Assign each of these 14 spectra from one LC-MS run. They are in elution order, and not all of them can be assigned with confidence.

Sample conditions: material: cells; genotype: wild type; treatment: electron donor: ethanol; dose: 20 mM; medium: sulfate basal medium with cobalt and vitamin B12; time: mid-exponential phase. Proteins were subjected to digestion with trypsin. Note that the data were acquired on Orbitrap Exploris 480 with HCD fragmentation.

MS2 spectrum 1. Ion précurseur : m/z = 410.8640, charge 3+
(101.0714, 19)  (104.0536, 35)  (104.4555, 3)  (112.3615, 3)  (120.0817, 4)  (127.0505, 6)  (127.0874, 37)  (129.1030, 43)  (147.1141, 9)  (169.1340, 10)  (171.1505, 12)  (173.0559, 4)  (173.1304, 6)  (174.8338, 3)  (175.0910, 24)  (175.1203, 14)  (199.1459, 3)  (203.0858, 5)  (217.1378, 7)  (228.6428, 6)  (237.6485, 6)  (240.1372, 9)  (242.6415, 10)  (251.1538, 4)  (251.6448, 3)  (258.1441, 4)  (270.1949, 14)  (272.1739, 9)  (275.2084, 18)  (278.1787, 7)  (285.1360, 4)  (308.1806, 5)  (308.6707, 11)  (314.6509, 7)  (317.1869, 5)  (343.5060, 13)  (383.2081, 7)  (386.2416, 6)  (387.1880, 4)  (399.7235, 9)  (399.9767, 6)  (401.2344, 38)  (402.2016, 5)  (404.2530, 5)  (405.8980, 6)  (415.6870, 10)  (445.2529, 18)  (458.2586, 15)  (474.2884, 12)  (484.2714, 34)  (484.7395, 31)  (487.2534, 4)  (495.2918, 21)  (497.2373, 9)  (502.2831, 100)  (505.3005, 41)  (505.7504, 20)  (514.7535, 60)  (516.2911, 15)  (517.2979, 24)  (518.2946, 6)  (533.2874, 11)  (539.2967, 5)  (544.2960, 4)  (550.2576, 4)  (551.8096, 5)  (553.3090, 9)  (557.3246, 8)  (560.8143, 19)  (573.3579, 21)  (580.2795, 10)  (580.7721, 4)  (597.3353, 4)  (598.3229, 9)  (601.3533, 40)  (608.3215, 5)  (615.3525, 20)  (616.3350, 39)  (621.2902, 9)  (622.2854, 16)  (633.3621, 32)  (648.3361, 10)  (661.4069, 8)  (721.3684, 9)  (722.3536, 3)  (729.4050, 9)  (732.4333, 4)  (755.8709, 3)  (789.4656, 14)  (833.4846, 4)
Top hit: unassigned
Measured neutral mass: 1229.570 Da

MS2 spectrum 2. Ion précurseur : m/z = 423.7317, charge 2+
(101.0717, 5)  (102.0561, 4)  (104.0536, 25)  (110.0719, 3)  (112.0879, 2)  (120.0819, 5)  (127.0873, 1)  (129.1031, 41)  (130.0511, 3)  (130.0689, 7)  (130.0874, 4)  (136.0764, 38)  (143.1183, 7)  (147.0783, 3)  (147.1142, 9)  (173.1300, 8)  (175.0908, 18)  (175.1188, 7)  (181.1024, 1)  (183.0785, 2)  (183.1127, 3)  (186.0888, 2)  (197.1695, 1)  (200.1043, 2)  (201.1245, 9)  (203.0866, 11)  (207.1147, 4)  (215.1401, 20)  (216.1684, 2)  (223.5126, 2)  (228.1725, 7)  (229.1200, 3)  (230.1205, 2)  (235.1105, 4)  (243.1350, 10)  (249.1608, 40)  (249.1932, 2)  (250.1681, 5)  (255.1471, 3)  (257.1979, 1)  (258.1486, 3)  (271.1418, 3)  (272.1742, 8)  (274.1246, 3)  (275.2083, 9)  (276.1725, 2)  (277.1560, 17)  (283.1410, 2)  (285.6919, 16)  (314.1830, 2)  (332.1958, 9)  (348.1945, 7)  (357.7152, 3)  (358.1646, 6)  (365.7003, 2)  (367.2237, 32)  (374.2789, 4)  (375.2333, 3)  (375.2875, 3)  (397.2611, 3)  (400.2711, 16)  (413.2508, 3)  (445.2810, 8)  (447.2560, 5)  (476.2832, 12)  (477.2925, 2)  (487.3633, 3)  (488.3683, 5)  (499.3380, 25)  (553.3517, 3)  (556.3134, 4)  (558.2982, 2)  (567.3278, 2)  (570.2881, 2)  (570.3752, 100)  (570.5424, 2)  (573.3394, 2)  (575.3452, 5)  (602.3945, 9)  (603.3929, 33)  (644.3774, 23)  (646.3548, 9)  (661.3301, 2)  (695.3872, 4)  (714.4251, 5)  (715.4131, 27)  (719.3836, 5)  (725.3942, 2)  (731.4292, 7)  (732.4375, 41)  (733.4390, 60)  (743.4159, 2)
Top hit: MAAQIGQK, 90%
Formula: C35H63N11O11S | Calculated monoisotopic mass: 845.4429 Da | Bonds covered: 6 of 7 | Measured neutral mass: 845.449 Da | Order not shown by the fragments: G6-Q7
Peak identities: y1-H2O (129.1031); y7 (715.4131); Imm-M (104.0536); y6 (644.3774); a2 (175.0908); b2 (203.0866); y1 (147.1142); y3 (332.1958); y4 (445.2810); Imm-Q (101.0717); y5-NH3 (556.3134); y1-NH3 (130.0874); b3 (274.1246); y2-NH3 (258.1486); y5 (573.3394); y6-NH3^2 (314.1830)

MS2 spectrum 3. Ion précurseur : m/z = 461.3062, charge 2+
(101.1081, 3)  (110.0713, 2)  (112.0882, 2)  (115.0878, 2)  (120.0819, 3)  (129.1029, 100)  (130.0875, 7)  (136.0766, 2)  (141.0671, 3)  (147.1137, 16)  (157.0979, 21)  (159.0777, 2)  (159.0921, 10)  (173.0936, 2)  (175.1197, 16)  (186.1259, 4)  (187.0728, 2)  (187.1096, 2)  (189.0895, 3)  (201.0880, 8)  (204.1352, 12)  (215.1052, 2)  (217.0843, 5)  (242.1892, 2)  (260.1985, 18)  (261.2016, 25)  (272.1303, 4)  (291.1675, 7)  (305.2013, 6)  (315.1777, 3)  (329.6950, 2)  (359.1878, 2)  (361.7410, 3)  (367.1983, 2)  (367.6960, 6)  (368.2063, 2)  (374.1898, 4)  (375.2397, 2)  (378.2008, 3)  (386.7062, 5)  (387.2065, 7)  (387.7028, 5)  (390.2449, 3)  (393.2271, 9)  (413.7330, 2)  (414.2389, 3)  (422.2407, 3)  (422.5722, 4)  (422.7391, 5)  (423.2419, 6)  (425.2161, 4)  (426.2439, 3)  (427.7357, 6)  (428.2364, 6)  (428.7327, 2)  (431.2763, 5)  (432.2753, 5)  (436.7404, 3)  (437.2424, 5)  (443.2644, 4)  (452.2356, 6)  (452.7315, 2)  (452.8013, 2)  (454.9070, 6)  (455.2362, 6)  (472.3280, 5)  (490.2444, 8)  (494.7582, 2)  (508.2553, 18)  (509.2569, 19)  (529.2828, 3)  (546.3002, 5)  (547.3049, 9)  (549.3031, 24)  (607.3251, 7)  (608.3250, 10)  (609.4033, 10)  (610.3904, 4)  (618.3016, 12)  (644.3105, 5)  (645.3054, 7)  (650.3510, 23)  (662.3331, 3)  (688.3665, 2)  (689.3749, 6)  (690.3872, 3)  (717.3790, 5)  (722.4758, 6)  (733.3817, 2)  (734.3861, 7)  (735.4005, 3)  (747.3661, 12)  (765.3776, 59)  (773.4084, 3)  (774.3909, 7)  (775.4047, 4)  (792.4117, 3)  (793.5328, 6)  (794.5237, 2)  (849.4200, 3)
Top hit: no peptide assigned
Measured neutral mass: 920.598 Da

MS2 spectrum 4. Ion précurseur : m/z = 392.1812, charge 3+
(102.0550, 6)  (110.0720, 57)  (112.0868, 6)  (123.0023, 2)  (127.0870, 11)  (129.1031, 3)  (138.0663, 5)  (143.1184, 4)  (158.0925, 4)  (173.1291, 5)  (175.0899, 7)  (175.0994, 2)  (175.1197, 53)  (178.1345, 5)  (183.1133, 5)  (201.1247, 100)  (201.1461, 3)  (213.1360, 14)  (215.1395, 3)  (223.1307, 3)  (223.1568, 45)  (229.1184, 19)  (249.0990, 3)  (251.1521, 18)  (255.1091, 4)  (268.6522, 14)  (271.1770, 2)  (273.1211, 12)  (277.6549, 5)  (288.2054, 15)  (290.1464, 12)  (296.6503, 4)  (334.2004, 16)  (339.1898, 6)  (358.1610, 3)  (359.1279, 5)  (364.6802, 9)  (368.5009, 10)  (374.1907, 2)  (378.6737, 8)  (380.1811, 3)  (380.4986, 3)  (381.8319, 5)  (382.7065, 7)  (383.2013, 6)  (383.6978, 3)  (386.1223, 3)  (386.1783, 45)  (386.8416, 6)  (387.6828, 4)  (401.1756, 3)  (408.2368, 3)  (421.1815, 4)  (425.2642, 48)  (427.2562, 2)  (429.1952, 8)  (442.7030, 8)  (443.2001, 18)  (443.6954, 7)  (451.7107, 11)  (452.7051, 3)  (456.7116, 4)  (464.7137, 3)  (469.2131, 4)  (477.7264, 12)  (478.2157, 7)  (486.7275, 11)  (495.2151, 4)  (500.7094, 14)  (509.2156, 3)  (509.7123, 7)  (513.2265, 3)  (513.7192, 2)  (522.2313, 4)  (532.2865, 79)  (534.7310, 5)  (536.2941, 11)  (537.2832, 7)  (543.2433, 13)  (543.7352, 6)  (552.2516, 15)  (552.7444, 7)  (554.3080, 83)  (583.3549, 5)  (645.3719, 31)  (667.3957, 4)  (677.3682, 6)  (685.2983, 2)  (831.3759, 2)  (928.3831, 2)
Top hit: unknown
Measured neutral mass: 1173.522 Da

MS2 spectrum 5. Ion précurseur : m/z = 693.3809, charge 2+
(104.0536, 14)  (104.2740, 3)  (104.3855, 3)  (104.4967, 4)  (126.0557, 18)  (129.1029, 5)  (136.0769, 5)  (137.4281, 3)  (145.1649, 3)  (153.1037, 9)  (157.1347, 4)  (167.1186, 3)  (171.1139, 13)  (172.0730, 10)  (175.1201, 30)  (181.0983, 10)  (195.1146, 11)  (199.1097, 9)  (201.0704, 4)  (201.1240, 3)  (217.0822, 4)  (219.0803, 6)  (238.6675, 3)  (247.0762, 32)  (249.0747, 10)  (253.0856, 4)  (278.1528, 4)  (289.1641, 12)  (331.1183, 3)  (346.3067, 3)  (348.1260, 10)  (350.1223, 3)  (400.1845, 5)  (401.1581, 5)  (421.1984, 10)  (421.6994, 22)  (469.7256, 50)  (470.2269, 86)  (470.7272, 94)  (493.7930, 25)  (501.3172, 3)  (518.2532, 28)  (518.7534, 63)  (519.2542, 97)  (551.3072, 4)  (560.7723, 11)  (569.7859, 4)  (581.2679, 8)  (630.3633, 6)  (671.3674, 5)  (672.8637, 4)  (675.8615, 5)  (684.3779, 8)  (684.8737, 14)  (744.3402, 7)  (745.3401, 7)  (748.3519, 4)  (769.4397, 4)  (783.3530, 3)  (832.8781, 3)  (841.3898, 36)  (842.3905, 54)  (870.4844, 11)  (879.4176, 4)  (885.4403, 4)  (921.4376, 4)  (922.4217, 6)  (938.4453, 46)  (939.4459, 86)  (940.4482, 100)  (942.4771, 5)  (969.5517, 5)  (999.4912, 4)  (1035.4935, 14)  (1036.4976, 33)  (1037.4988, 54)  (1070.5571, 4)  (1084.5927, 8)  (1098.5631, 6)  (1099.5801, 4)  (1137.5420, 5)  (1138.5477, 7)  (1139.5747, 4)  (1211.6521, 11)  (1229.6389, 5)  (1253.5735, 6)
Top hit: GNLDVTRENVLR, 90%
Formula: C57H100N20O20 | Calculated monoisotopic mass: 1384.7423 Da | Bonds covered: 8 of 11 | Measured neutral mass: 1384.747 Da | Order not shown by the fragments: G1-N2, V5-R7
Peak identities: y1 (175.1201); y8^2 (493.7930); precursor-NH3^2 (684.8737); y7-NH3 (870.4844); b11 (1211.6521); b2 (172.0730); precursor-H2O^2 (684.3779); y5 (630.3633); b10 (1098.5631); b4 (400.1845); y8-NH3 (969.5517); y6-NH3 (769.4397); y9^2 (551.3072); b9 (999.4912); b8 (885.4403); y4 (501.3172)
Likely interfering peptide: MDTPPPYYENR (2+, m/z 691.81): b2 (247.0762); y2 (289.1641); b3 (348.1260); y4 (581.2679); y5 (744.3402); y6 (841.3898); y7 (938.4453); y8 (1035.4935)

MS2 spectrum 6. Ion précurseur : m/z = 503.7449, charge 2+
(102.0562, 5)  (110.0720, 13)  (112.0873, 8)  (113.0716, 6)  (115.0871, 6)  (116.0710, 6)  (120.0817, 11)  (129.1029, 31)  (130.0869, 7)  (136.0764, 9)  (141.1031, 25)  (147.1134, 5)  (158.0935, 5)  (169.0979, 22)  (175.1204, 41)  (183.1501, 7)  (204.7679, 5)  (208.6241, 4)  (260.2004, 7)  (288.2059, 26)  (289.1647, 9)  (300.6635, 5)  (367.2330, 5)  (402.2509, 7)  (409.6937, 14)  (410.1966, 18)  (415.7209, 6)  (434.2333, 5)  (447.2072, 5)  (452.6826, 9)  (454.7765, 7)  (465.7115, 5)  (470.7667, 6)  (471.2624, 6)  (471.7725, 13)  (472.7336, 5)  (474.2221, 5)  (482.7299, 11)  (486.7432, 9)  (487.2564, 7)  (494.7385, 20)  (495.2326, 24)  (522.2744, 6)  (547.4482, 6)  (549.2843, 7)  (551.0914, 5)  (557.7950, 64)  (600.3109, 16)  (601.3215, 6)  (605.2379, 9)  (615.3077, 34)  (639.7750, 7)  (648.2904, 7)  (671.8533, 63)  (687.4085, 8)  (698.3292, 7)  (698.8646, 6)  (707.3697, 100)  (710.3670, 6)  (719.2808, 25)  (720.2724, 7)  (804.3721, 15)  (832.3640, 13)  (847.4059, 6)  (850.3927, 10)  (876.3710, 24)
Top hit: no peptide assigned
Measured neutral mass: 1005.475 Da

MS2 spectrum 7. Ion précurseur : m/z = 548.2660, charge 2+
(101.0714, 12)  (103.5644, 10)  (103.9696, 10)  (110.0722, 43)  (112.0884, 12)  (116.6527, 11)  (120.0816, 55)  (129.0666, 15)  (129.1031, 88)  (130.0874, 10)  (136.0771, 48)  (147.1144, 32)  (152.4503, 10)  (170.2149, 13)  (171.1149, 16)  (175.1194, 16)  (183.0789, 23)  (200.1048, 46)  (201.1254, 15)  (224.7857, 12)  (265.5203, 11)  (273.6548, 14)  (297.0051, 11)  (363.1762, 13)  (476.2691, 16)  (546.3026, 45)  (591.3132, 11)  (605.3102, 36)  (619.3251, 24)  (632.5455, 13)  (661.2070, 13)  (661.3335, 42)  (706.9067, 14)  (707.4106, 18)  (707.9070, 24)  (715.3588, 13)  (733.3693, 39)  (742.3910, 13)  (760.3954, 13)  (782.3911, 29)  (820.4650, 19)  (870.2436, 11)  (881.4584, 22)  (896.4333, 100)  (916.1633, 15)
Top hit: AQYQELMGR, 90%
Formula: C46H74N14O15S | Calculated monoisotopic mass: 1094.5179 Da | Bonds covered: 5 of 8 | Measured neutral mass: 1094.517 Da | Order not shown by the fragments: A1-Q2, L6-G8
Peak identities: y7 (896.4333); Imm-Y (136.0771); b2 (200.1048); y6 (733.3693); y5 (605.3102); b2-NH3 (183.0789); y4 (476.2691); y1 (175.1194); y6-H2O (715.3588); Imm-Q (101.0714); Imm-R-NH3 (112.0884)

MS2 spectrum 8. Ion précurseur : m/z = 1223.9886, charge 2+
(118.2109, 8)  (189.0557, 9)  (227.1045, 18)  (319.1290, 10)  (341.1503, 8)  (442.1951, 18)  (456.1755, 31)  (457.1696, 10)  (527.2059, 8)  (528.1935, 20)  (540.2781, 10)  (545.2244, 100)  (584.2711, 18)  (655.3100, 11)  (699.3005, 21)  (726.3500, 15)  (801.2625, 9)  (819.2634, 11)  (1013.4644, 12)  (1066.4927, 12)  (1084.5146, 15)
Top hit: AAAPGTADAADTAATDDADDDPENDA, 60%
Measured neutral mass: 2445.963 Da
Peak identities: y5 (545.2244); internal DPEN (456.1755); y5-NH3 (528.1935); internal PE (227.1045); internal PGTAD (442.1951); b9 (726.3500); b12 (1013.4644); b13-H2O (1066.4927); b8 (655.3100); y3 (319.1290); b7 (540.2781); internal PEN (341.1503)

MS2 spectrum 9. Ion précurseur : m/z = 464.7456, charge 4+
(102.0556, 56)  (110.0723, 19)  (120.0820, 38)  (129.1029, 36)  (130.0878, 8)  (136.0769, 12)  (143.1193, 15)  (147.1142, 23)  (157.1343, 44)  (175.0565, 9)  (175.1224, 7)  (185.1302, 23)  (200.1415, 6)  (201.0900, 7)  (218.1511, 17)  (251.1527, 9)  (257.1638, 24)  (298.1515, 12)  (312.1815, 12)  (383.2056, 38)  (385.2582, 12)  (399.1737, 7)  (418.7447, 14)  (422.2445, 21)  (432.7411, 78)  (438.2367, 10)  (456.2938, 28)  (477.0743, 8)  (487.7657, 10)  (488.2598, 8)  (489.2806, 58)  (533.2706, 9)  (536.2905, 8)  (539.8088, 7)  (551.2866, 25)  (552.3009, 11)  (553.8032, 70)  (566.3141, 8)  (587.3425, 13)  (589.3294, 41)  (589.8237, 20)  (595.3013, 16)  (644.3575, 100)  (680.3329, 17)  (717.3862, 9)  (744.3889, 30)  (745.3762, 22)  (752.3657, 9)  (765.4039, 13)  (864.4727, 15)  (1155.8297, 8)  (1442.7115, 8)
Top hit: M[Oxidation]INIEDFIISLADAFK, 60%
Measured neutral mass: 1854.953 Da
Peak identities: y8^2 (432.7411); y9^2 (489.2806); Imm-E (102.0556); Imm-F (120.0820); y1-H2O (129.1029); y5 (551.2866); y1 (147.1142); y8 (864.4727); y5-H2O (533.2706); y1-NH3 (130.0878); b4 (488.2598)

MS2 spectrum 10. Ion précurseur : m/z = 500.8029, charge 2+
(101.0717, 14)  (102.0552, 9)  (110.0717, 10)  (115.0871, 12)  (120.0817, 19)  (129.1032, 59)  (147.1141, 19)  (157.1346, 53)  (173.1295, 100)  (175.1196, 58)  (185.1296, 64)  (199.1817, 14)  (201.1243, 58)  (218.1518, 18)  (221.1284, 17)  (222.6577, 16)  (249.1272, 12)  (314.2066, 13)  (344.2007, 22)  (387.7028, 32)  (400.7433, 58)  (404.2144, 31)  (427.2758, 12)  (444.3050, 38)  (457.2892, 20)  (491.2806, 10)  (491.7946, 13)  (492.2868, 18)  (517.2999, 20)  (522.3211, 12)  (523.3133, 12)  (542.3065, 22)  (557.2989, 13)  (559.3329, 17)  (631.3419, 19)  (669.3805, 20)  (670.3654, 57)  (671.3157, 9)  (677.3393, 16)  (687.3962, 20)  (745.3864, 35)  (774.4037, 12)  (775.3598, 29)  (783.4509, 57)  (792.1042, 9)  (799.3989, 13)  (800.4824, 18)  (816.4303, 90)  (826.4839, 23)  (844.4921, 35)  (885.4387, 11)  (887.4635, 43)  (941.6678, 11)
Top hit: SLLQDLRR, 99%
Formula: C42H77N15O13 | Calculated monoisotopic mass: 999.5825 Da | Bonds covered: 6 of 7 | Measured neutral mass: 999.591 Da | Order not shown by the fragments: L6-R7
Peak identities: a2 (173.1295); y1 (175.1196); y6^2 (400.7433); b2 (201.1243); y6-NH3 (783.4509); y5-NH3 (670.3654); y3 (444.3050); b7 (826.4839); y5^2 (344.2007); y4-NH3 (542.3065); y7^2 (457.2892); y5 (687.3962); y5-H2O (669.3805); precursor-NH3^2 (492.2868); y6 (800.4824); y4 (559.3329); Imm-Q (101.0717); b5 (557.2989); b3 (314.2066); precursor-H2O^2 (491.7946); y3-NH3 (427.2758)

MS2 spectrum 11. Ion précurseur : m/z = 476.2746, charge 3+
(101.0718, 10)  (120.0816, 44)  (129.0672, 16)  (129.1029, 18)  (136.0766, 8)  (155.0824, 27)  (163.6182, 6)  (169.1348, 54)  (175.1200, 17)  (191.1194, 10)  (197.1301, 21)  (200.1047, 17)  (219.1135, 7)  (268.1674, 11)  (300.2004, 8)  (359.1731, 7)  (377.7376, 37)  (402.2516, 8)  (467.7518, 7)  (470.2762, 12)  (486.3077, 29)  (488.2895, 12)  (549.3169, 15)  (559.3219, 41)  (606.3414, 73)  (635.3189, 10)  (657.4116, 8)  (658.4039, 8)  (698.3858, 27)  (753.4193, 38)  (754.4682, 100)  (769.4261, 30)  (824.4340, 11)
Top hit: REAILDAVALAER, 95%
Formula: C61H107N19O20 | Calculated monoisotopic mass: 1425.7940 Da | Bonds covered: 6 of 12 | Measured neutral mass: 1425.802 Da | Order not shown by the fragments: R1-I4, L5-D6, L10-E12
Peak identities: y5 (559.3219); b7 (769.4261); b6 (698.3858); y1 (175.1200); b4 (470.2762); y4 (488.2895)
Likely interfering peptide: GAAFGFLNR (2+, m/z 476.76): b2 (129.0672); b3 (200.1047); y3 (402.2516); y4 (549.3169); y5 (606.3414)

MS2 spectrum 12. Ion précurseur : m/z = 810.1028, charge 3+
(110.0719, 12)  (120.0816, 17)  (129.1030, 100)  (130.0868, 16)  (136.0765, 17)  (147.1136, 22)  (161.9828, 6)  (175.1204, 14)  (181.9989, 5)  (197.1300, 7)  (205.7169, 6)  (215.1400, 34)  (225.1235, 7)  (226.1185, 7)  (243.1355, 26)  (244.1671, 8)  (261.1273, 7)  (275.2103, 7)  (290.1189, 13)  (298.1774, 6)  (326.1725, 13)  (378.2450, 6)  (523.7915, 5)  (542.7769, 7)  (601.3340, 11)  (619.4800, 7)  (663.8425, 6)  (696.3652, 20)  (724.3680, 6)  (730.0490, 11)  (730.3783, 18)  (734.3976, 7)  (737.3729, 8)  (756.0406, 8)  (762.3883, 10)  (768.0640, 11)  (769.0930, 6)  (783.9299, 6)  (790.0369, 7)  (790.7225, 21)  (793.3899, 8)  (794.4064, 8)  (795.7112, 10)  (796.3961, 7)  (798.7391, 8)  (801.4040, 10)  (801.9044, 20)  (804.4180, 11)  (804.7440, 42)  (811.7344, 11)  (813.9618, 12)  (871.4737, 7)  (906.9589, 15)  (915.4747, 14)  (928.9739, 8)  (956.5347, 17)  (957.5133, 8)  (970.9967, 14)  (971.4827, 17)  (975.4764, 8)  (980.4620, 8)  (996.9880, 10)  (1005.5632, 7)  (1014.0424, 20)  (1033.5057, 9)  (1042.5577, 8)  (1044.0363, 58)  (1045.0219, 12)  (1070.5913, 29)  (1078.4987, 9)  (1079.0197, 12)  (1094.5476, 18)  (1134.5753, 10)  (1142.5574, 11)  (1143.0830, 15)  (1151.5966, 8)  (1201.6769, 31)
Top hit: no confident match
Measured neutral mass: 2427.287 Da

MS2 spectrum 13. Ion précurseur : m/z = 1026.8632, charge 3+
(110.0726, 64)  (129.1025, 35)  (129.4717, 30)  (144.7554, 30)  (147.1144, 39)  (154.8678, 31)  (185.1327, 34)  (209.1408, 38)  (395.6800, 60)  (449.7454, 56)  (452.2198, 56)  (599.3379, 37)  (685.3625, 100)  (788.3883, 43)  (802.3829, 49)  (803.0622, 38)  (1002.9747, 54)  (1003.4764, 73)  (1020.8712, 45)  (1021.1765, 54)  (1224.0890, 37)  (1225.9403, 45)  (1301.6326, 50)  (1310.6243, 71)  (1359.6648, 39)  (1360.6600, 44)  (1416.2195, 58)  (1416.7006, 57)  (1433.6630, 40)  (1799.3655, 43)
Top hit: IIRREDDSLVGDMQFNDANNTLTVLTK, 90%
Formula: C130H216N38O46S | Calculated monoisotopic mass: 3077.5452 Da | Bonds covered: 7 of 26 | Measured neutral mass: 3077.568 Da | Order not shown by the fragments: I1-D7, S8-V10, G11-D12, M13-D17, A18-V24
Peak identities: b12^2 (685.3625); b17^2+i (1003.4764); b25^2 (1416.2195); b7^2 (449.7454); precursor-NH3^3 (1021.1765); b17^2 (1002.9747); b23-NH3^2 (1301.6326); precursor-H2O^3 (1020.8712); b24^2 (1359.6648); y1 (147.1144); b10^2 (599.3379); y1-H2O (129.1025)

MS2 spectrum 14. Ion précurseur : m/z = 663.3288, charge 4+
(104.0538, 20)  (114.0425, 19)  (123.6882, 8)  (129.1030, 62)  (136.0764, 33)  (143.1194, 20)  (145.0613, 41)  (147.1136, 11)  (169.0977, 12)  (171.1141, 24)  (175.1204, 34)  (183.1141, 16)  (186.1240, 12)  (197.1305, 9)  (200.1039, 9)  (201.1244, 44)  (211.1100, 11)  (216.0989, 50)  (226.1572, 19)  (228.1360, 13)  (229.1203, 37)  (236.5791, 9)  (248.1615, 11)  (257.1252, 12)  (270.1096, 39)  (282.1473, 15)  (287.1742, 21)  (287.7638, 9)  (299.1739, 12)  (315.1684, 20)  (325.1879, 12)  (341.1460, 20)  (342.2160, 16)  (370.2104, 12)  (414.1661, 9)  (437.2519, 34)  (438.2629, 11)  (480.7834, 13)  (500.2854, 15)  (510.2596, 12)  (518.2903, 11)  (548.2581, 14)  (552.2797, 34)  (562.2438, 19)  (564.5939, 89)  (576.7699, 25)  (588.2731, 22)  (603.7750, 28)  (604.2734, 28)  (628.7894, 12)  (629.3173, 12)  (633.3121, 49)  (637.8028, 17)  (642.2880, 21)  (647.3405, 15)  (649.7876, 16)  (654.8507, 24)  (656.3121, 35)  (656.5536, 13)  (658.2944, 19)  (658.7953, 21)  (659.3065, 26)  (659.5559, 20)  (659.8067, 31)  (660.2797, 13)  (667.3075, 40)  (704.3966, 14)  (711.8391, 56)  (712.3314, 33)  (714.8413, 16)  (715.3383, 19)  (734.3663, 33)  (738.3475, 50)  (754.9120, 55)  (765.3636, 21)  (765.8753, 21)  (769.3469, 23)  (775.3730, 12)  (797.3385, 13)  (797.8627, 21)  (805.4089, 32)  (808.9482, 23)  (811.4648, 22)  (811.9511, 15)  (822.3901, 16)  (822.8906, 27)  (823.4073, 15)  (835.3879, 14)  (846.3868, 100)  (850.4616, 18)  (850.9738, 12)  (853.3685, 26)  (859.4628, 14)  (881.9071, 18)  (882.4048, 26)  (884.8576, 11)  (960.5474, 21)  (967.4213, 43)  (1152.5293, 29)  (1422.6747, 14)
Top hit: not identified
Measured neutral mass: 2649.286 Da